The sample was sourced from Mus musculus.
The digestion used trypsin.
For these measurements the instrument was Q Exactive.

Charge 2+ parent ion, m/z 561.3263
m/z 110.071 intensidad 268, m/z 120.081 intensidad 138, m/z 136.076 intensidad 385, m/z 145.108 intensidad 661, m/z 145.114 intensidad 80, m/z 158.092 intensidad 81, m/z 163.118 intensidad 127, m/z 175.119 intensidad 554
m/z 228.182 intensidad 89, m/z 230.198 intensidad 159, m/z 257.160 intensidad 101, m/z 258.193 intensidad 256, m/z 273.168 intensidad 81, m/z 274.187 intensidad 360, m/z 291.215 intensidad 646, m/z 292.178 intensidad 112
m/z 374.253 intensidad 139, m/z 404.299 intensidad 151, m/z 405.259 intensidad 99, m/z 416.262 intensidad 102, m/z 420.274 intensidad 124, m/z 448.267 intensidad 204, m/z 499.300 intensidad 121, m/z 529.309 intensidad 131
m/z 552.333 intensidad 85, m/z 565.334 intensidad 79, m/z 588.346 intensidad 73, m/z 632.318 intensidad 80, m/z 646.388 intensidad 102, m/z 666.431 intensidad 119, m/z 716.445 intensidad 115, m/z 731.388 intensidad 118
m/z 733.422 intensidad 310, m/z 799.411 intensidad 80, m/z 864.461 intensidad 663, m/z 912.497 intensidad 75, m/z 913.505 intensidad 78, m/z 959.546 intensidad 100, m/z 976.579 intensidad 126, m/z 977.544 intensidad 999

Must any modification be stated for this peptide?
Yes, this peptide has an iTRAQ 4-plex tag on the N-terminus.

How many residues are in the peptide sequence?
Peptide length = 9 residues.

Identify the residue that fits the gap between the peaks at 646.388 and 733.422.
The residue mass of serine (S) is 87.032, which matches the gap of 87.034.

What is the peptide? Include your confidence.
1) (+144.10)-LMSSSVVVR: firm, 99%

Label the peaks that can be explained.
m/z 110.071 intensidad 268 [?], m/z 120.081 intensidad 138 [?], m/z 136.076 intensidad 385 [?], m/z 145.108 intensidad 661 [tag ion], m/z 145.114 intensidad 80 [?], m/z 158.092 intensidad 81 [y1-NH3+], m/z 163.118 intensidad 127 [?], m/z 175.119 intensidad 554 [y1+]
m/z 228.182 intensidad 89 [?], m/z 230.198 intensidad 159 [a1+], m/z 257.160 intensidad 101 [y2-NH3+], m/z 258.193 intensidad 256 [b1+], m/z 273.168 intensidad 81 [?], m/z 274.187 intensidad 360 [y2+], m/z 291.215 intensidad 646 [?], m/z 292.178 intensidad 112 [?]
m/z 374.253 intensidad 139 [?], m/z 404.299 intensidad 151 [?], m/z 405.259 intensidad 99 [?], m/z 416.262 intensidad 102 [?], m/z 420.274 intensidad 124 [?], m/z 448.267 intensidad 204 [a3+], m/z 499.300 intensidad 121 [?], m/z 529.309 intensidad 131 [?]
m/z 552.333 intensidad 85 [?], m/z 565.334 intensidad 79 [?], m/z 588.346 intensidad 73 [?], m/z 632.318 intensidad 80 [b5-H2O+], m/z 646.388 intensidad 102 [y6+], m/z 666.431 intensidad 119 [?], m/z 716.445 intensidad 115 [?], m/z 731.388 intensidad 118 [b6-H2O+]
m/z 733.422 intensidad 310 [y7+], m/z 799.411 intensidad 80 [?], m/z 864.461 intensidad 663 [y8+], m/z 912.497 intensidad 75 [?], m/z 913.505 intensidad 78 [?], m/z 959.546 intensidad 100 [?], m/z 976.579 intensidad 126 [?], m/z 977.544 intensidad 999 [?]

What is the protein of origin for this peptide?
Bridge-like lipid transfer protein family member 3B (Bltp3b, A2RSJ4), residues 453 to 461.

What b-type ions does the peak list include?
b1.